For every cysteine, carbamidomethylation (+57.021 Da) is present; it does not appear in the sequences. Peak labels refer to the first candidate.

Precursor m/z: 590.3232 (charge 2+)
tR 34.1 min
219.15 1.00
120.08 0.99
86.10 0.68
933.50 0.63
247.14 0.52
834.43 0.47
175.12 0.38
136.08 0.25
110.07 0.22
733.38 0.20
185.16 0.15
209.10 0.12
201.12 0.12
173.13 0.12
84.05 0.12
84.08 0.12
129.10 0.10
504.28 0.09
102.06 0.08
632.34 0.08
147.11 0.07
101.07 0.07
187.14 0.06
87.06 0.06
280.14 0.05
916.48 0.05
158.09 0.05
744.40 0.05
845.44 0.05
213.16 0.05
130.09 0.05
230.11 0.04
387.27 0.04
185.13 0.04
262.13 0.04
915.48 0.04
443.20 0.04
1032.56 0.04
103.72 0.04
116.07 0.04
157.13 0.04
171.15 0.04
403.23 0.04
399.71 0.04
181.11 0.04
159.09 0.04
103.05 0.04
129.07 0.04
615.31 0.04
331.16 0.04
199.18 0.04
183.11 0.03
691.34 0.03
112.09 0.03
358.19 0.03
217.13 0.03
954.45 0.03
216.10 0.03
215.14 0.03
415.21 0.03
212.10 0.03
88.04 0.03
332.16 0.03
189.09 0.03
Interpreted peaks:
a2 219.15
Imm-F 120.08
Imm-L/I 86.10
y8 933.50
b2 247.14
y7 834.43
y1 175.12
y6 733.38
internal-VT 201.12
internal-VT-CO 173.13
Imm-Q-NH3 84.05
y4 504.28
y5 632.34
Imm-Q 101.07
internal-TL-CO 187.14
y8-NH3 916.48
y1-NH3 158.09
internal-TQ 230.11
y8-H2O 915.48
y9 1032.56
y3 403.23
y5-NH3 615.31
internal-VT-H2O 183.11
Imm-R-NH3 112.09
y6-H2O++ 358.19
internal-TL 215.14
internal-TQ-H2O 212.10
Imm-D 88.04
Best hit: FVVTTQTLDR (confidence 99%)
PTMs: none; Monoisotopic mass: 1178.6295 Da; Precursor mass error: +2.0 ppm; Share of listed intensity explained: 73%; Backbone bonds with an ion: 8 of 9; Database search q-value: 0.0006; Residues the ladder does not order: L8-D9

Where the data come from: Digestion: trypsin. Precursor fragmentation: HCD.